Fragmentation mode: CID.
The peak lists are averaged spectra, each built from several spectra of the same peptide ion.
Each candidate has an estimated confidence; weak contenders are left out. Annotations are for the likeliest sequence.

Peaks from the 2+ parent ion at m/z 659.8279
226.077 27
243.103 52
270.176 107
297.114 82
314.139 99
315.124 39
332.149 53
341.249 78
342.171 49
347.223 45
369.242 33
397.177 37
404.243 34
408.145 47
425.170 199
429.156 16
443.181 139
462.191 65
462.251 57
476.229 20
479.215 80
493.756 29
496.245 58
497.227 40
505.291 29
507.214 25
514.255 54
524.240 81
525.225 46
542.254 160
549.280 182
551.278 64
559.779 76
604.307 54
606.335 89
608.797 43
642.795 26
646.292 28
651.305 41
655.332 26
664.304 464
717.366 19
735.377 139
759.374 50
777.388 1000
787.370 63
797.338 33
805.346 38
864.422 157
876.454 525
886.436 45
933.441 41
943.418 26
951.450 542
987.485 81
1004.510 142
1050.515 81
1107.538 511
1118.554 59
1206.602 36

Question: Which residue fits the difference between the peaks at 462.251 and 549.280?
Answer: For a gap of 87.029, the match is serine (S), with residue mass 87.032.

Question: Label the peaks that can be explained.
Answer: int. NQ 243.103, b3-H2O 297.114, int. ANQ 314.139, b3 315.124, int. NQV 342.171, y3 347.223, b4-H2O 425.170, b4 443.181, y4 462.251, y9-H2O 2+ 493.756, a5 514.255, b5-H2O 524.240, b5-NH3 525.225, b5 542.254, y5 549.280, y10 2+ 559.779, y6-H2O 646.292, prec-NH3 2+ 651.305, b6 655.332, y6 664.304, y7-H2O 759.374, y7 777.388, y8 876.454, y9-NH3 987.485, y9 1004.510, y10 1118.554

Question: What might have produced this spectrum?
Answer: EANQVLDSDSLK
How sure: 0.99
Runners-up: n/a

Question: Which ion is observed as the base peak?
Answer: That peak, m/z 777.388, is y7: the last 7 residues (LDSDSLK), charge 1+.